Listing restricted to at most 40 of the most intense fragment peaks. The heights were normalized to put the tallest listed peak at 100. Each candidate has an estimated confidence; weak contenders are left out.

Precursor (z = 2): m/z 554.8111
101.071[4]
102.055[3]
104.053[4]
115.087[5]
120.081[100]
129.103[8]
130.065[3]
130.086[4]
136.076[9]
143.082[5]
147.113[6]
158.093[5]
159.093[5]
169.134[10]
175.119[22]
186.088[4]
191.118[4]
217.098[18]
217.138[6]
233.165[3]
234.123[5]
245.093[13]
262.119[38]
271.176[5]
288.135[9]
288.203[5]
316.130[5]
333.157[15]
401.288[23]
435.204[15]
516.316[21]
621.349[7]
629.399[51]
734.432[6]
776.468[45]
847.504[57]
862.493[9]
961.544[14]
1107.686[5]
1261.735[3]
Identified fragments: y1 +R (175.119); y2 +L (288.203); y3 +L (401.288); y4 +D (516.316); y5 +L (629.399); y6 +F (776.468); y7 +A (847.504); y8 +N (961.544); b2 +FN (262.119); b3 +A (333.157); y1-NH3 (158.093); y2-NH3 (271.176); b2-NH3 (245.093); b3-NH3 (316.130); a2 (234.123); internal-NA (186.088); imm. F (120.081)
Sequence: FNAFLDLLR
ID confidence: 99%
Modifications: none
Calculated mass: 1107.6077 Da
Error: -0.0 ppm
Intensity explained: 74%
From protein: STI1 domain-containing protein (Tb06.4F7.320, Q585Z8)
Protein positions: 92-100
Species: Trypanosoma brucei
Measured neutral mass: 1107.608 Da
Residues whose order the peaks leave open: none

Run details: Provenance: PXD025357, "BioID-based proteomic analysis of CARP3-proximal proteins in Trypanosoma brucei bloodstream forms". Origin (species): Trypanosoma brucei. Recorded for this sample: material: cells; time: bloodstream form. Proteins were proteolysed with trypsin. Run on Q Exactive. Note that fragments of known charge are reported as if singly charged.